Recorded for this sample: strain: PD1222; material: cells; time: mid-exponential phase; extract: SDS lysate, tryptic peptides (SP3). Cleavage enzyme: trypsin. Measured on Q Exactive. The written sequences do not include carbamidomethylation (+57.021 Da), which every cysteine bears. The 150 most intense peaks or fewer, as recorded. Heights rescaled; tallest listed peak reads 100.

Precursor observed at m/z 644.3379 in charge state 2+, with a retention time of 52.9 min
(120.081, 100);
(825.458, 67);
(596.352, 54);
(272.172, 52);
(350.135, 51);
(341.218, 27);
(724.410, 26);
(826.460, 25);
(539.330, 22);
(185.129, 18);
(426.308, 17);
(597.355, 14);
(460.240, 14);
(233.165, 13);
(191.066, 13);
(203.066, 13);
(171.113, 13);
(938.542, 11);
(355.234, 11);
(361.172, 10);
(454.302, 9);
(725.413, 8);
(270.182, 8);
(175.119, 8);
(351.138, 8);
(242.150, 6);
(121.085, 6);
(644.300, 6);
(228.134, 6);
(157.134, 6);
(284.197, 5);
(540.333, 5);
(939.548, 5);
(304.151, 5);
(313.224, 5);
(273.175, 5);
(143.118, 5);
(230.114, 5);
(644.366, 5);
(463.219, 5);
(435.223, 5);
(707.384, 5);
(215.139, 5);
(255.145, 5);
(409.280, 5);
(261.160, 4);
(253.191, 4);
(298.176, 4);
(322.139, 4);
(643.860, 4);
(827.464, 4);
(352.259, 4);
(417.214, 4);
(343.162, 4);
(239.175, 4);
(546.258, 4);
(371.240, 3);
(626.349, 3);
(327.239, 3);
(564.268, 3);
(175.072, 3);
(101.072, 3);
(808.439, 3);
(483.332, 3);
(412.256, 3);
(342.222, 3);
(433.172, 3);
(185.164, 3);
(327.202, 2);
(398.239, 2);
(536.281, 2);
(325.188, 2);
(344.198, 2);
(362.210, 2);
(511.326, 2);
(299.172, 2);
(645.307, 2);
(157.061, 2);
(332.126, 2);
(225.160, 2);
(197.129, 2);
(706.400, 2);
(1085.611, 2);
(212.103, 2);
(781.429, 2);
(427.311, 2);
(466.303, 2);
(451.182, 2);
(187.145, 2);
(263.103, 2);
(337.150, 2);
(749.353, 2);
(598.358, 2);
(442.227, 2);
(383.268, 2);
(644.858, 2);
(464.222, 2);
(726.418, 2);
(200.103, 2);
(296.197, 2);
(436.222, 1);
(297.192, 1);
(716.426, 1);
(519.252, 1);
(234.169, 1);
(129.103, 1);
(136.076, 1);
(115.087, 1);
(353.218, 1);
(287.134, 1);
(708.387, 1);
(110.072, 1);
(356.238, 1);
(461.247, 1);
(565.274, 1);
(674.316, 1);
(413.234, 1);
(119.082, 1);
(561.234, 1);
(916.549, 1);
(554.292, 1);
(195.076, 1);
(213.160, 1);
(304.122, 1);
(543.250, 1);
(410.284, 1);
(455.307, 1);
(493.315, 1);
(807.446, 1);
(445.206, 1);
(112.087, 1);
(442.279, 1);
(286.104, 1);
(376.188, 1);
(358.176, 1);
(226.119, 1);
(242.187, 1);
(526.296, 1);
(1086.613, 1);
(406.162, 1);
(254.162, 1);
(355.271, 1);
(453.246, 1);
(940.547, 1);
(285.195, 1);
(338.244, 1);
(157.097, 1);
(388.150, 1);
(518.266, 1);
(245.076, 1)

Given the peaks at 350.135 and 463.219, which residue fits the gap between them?
Observed 113.084, residue mass 113.084, matched to leucine or isoleucine (L/I).

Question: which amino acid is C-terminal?
Arginine [R].

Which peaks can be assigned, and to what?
{"101.072": "Q immonium", "112.087": "R-NH3 immonium", "120.081": "F immonium", "121.085": "F immonium 13C", "143.118": "int(AV-CO)", "171.113": "int(AV)", "175.072": "a2", "175.119": "y1", "187.145": "int(IT-CO)", "197.129": "int(VP)", "203.066": "b2", "212.103": "int(TQ-H2O)", "215.139": "int(IT)", "226.119": "int(GPA)", "230.114": "int(TQ)", "233.165": "int(FI-CO)", "234.169": "int(FI-CO) 13C", "254.162": "y2-H2O", "255.145": "y2-NH3", "261.160": "int(FI)", "263.103": "int(DF)", "272.172": "y2", "273.175": "y2 13C", "287.134": "int(TQG)", "322.139": "a3", "325.188": "int(GPAV)", "332.126": "b3-H2O", "344.198": "int(FIT-H2O)", "350.135": "b3", "351.138": "b3 13C", "362.210": "int(FIT)", "371.240": "y3", "376.188": "int(DFI)", "413.234": "y8²⁺", "435.223": "a4", "442.279": "y4", "445.206": "b4-H2O", "463.219": "b4", "464.222": "b4 13C", "539.330": "y5", "540.333": "y5 13C", "546.258": "b5-H2O", "564.268": "b5", "565.274": "b5 13C", "596.352": "y6", "597.355": "y6 13C", "598.358": "y6 13C2", "674.316": "b6-H2O", "707.384": "y7-NH3", "708.387": "y7-NH3 13C", "724.410": "y7", "725.413": "y7 13C", "726.418": "y7 13C2", "749.353": "b7", "807.446": "y8-H2O", "808.439": "y8-NH3", "825.458": "y8", "826.460": "y8 13C", "827.464": "y8 13C2", "938.542": "y9", "939.548": "y9 13C", "940.547": "y9 13C2", "1085.611": "y10", "1086.613": "y10 13C"}

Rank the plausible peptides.
SDFITQGPAVPR
Match confidence: 0.99

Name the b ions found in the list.
b2, b3, b4, b5 and b7.